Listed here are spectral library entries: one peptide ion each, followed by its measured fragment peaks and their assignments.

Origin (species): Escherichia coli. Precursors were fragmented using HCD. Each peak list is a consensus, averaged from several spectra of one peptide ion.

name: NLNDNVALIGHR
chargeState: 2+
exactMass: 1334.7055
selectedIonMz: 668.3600
#Ion m/z, Abund, assignment
110.072, 12, imm(H)
129.102, 27, 
130.087, 15, 
136.076, 38, 
141.102, 5, 
147.113, 26, 
155.118, 12, 
175.119, 36, y1
183.113, 18, 
185.129, 7, int AL
199.181, 5, 
200.140, 100, a2
211.108, 7, b2-17
228.135, 35, b2
246.182, 14, 
256.166, 10, 
300.156, 6, 
308.124, 5, 
312.178, 8, y2
314.172, 5, 
325.151, 5, b3-17
342.178, 5, b3
344.120, 8, int NDN
352.173, 6, y3-17
369.200, 53, y3
427.740, 8, 
440.182, 12, b4-17
443.189, 5, int NDNV
456.246, 7, 
457.204, 6, b4
467.189, 5, 
482.284, 34, y4
484.277, 7, 
537.195, 4, 
554.220, 6, b5-17
554.796, 5, y10^2+
555.313, 5, 
595.368, 34, y5
616.331, 5, 
625.297, 5, 
636.263, 4, 
649.379, 5, y6-17
653.289, 6, b6-17
659.356, 5, parent-18^2+
659.851, 6, parent-17^2+
666.405, 96, y6
670.316, 5, b6
676.389, 8, 
714.425, 6, 
765.473, 26, y7
854.470, 11, 
879.516, 36, y8
897.515, 9, 
925.511, 22, 
994.544, 37, y9
1061.581, 10, 
1088.573, 16, 
1089.576, 20, 
1091.562, 18, y10-17
1108.586, 79, y10
1119.556, 6, 
1160.649, 8, 
1188.643, 8, 
1232.640, 7, 
$$$$
Match confidence: 99%

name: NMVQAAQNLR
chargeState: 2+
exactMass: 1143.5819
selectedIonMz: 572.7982
#Ion m/z, Abund, assignment
101.071, 12, imm(Q)
102.055, 7, 
104.053, 16, imm(M)
110.071, 26, 
112.087, 7, imm(R-17)
120.081, 13, 
125.071, 6, 
127.087, 10, 
129.102, 19, 
130.087, 10, 
136.076, 13, 
141.102, 17, 
143.118, 7, 
147.113, 16, 
153.066, 15, 
158.092, 13, y1-17
159.059, 7, 
159.113, 27, 
169.098, 19, 
170.093, 94, 
171.113, 7, 
175.119, 72, y1
185.165, 7, 
186.124, 72, 
187.108, 14, 
201.070, 9, 
201.124, 7, 
203.121, 10, 
213.087, 7, 
214.119, 19, 
215.139, 7, 
218.096, 100, a2
229.064, 11, b2-17
246.091, 63, b2
258.145, 6, 
262.152, 9, 
286.121, 8, 
288.203, 8, y2
298.140, 16, 
299.172, 8, int VQA
314.146, 6, int AQN
328.132, 7, b3-17
345.159, 25, b3
361.183, 29, 
370.209, 7, int VQAA
385.220, 10, y3-17
391.717, 9, 
402.246, 10, y3
446.273, 18, 
476.210, 23, 
513.282, 6, y4-17
530.305, 16, y4
555.253, 13, 
559.357, 16, 
601.342, 37, y5
672.379, 72, y6
714.390, 41, 
744.436, 16, 
782.428, 8, 
783.411, 25, y7-17
800.437, 98, y7
899.506, 61, y8
930.501, 56, 
1040.535, 15, 
$$$$
Match confidence: 99%

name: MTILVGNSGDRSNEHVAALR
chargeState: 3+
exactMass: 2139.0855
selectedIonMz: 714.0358
#Ion m/z, Abund, assignment
147.114, 7, 
160.080, 5, 
175.120, 7, y1
185.166, 9, 
191.086, 12, 
205.102, 5, a2
213.161, 7, 
215.087, 9, b2-18
219.081, 6, 
226.120, 4, 
233.097, 9, b2
242.151, 4, int VAA
261.157, 4, 
302.062, 3, 
314.173, 5, 
328.171, 16, b3-18
346.181, 8, b3
408.224, 3, 
459.267, 4, b4
514.218, 4, 
550.299, 4, 
556.839, 6, 
576.818, 5, y10^2+
592.810, 10, 
605.368, 100, 
620.822, 3, 
679.343, 8, 
682.379, 5, 
686.401, 4, 
696.358, 7, 
697.351, 6, y13-18^2+
705.363, 5, 
705.856, 4, 
706.354, 4, y13^2+
746.369, 4, 
750.383, 16, 
761.407, 7, 
763.380, 4, y14^2+
774.477, 4, 
783.379, 4, y15-17^2+
791.893, 44, y15^2+
817.407, 6, 
832.915, 3, y16-17^2+
841.426, 39, y16^2+
863.462, 5, 
887.557, 4, 
897.970, 31, y17^2+
901.499, 4, 
935.515, 6, 
945.468, 7, 
946.487, 3, 
950.497, 6, 
954.514, 13, y18^2+
974.515, 3, 
1005.033, 6, y19^2+
1016.507, 11, 
1027.429, 3, 
1112.679, 9, 
1113.607, 5, 
1144.558, 4, 
1184.572, 5, 
1185.553, 9, 
1209.732, 17, 
1215.601, 9, 
$$$$
Match confidence: 99%